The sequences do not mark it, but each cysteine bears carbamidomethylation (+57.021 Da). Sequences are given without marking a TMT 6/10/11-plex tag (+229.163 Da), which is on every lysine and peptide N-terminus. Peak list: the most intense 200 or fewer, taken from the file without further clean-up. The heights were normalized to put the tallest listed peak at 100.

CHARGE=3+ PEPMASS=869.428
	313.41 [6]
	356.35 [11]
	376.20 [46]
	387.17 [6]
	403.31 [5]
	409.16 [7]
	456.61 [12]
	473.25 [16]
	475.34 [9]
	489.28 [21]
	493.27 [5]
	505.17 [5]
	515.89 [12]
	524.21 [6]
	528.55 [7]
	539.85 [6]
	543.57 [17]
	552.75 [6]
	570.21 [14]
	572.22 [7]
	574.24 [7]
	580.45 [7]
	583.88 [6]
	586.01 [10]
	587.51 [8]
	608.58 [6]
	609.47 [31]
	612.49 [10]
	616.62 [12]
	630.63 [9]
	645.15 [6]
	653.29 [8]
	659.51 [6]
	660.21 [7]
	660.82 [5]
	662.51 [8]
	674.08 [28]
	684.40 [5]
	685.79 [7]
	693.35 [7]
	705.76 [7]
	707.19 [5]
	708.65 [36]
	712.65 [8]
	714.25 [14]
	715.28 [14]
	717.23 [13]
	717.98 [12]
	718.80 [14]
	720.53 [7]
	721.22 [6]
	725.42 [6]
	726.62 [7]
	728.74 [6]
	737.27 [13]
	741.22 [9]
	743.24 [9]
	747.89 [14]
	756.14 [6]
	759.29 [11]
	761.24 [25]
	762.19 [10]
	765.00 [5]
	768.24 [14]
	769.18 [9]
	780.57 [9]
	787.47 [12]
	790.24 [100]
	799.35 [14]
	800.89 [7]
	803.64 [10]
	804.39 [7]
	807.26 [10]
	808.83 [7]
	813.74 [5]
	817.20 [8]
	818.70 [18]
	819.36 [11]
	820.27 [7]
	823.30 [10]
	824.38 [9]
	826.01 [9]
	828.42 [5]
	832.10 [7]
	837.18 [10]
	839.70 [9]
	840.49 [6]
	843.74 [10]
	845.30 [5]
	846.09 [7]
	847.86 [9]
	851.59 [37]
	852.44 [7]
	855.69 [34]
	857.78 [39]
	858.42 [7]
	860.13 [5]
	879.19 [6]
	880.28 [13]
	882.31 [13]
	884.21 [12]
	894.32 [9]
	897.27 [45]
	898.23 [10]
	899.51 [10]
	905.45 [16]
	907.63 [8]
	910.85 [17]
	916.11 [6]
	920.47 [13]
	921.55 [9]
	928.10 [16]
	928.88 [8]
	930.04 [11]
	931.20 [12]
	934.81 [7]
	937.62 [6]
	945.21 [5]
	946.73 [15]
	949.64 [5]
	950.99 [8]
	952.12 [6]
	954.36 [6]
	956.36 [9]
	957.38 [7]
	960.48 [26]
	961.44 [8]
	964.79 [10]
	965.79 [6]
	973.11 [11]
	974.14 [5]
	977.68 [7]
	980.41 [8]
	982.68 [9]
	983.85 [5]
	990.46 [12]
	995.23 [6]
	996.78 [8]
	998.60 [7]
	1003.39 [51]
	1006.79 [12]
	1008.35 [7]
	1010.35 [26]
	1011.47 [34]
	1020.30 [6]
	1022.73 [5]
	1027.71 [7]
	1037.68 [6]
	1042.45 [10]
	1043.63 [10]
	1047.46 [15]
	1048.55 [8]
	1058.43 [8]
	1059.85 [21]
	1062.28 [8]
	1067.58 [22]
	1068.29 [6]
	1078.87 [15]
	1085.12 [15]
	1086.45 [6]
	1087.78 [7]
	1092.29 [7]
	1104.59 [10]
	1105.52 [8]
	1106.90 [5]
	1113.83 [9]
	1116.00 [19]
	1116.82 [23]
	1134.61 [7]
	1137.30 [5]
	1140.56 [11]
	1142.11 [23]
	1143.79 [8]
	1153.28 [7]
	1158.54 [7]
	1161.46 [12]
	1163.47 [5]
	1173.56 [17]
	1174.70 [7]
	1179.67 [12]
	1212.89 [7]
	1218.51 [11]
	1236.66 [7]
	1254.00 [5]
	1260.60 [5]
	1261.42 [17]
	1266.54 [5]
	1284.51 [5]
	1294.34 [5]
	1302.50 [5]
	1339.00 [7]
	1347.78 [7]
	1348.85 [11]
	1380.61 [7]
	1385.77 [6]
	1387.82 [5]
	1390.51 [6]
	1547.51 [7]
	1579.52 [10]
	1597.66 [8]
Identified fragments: y(3) 409.16, y(4) 524.21, b(9)^2 609.47, y(10)^2 630.63, y(5) 653.29, b(10)^2 674.08, b(11)-18^2 708.65, b(4) 714.25, b(11)^2 717.23, y(6) 768.24, y(13)^2 780.57, b(12)-18^2 790.24, b(13)^2 855.69, y(7)-17 880.28, y(7) 897.27, y(7) iso1 898.23, b(6) 960.48, b(6) iso1 961.44, y(8) 1010.35, y(17)^2 1011.47, b(7) 1047.46, b(7) iso1 1048.55, b(8) 1104.59, b(8) iso1 1105.52, y(9) 1173.56, y(9) iso1 1174.70, y(10) 1260.60
Leading candidate: IIEEFVSGLESYIEDEDSFR
ID confidence: very high
Competing matches: nothing close
Chemical formula: C114[13C]4H177N24[15N]O41
Monoisotopic mass: 2605.2638 Da
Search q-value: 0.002
Taxon: Homo sapiens
Measured neutral mass: 2605.262 Da

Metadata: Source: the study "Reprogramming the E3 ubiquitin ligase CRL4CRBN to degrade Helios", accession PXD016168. Organism of origin: Homo sapiens. Experimental condition: run type: fraction series; strain: Jurkat; material: cells; health: T-cell acute lymphoblastic leukemia cell line; time: 4 hours; tmt channels: vehicle (DMSO) x3, ALV1 1 µM, ALV2 1 µM; fraction: 4. The proteins underwent trypsin digestion. Acquisition details: instrument Orbitrap Fusion Lumos, fragmentation CID. Low-resolution MS/MS; allow 0.5 m/z on fragment masses.